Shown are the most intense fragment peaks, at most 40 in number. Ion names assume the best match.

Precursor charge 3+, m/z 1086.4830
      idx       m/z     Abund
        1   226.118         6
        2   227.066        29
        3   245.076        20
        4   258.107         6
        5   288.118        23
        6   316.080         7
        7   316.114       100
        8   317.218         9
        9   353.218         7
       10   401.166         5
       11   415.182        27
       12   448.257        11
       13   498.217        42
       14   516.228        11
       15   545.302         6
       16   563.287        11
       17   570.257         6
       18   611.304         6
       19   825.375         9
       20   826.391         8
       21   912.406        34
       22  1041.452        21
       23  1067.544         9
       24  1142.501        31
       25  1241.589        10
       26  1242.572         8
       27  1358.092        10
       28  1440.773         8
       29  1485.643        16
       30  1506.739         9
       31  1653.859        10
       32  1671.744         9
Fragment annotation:
317.218  y3
448.257  y4
563.287  y5
825.375  y7
912.406  y8
1041.452  y9
1142.501  y10
1241.589  y11
1485.643  y13
1671.744  y14
245.076  b2
316.114  b3
415.182  b4
516.228  b5
1242.572  b12
227.066  b2-H2O
498.217  b5-H2O
611.304  b6-H2O
288.118  a3
401.166  int DDGL
Candidates: {"(+42.01)-SDAVTLNDDGLVETNWDEVTESFDDMGLK": 0.99}
Elemental formula: C138H209N33O56S | Theoretical neutral mass: 3256.4242 Da | Precursor mass error: +0.9 ppm | Cleavages seen: 15 of 28 | Neutral mass: 3256.427 Da | Residues the ladder does not order: S1-D2, L6-V12, E13-N15, D17-E18, F23-D24, G27-K29

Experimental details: Organism of origin: Phaeocystis antarctica. The protease here was trypsin. Instrument used: Q Exactive.